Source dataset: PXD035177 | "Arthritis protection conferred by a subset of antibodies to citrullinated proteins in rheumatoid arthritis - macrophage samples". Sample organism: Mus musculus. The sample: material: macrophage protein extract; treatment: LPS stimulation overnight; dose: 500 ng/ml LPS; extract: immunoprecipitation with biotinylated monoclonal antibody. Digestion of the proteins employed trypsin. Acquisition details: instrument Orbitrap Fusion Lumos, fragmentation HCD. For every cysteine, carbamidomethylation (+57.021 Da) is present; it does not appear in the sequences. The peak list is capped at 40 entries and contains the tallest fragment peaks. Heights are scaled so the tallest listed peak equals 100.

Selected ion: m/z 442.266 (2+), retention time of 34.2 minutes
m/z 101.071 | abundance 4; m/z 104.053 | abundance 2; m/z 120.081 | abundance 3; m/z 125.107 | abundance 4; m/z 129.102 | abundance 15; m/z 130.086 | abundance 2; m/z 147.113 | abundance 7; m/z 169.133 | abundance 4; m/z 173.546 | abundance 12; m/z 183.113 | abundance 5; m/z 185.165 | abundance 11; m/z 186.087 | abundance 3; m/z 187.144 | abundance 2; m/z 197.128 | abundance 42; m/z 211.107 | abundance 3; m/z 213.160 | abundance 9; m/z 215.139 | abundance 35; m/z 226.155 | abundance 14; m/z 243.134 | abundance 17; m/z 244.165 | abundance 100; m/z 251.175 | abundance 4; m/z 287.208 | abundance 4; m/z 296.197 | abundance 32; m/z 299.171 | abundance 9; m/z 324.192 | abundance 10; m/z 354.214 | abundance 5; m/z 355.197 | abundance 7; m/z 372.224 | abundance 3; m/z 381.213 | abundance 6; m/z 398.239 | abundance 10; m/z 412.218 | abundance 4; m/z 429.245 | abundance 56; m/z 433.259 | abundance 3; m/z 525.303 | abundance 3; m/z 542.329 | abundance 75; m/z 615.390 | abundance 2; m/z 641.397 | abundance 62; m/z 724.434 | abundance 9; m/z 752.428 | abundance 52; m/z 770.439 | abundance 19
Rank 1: LT[+27.9949]VLGQPK, 0.75; [+27.9949]-LTVLGQPK, 0.15
Same sequence; the site is what is uncertain.
Measured neutral mass: 882.517 Da
Peak assignments, taking the likeliest candidate:
| m/z | ion |
|---|---|
| 244.165 | y2+ |
| 542.329 | y5+ |
| 641.397 | y6+ |
| 429.245 | y4+ |
| 752.428 | y7-H2O+ |
| 215.139 | a2+ |
| 770.439 | y7+ |
| 243.134 | b2+ |
| 129.102 | y1-H2O+ |
| 226.155 | y2-H2O+ |
| 185.165 | internal VL-CO |
| 398.239 | internal VLGQ |
| 324.192 | b3-H2O+ |
| 213.160 | internal VL |
| 299.171 | internal LGQ |
| 355.197 | y3-NH3+ |
| 147.113 | y1+ |
| 354.214 | y3-H2O+ |
| 412.218 | y4-NH3+ |
| 101.071 | Imm-Q |
| 525.303 | y5-NH3+ |
| 186.087 | internal GQ |
| 433.259 | parent-H2O++ |
| 372.224 | y3+ |
| 130.086 | y1-NH3+ |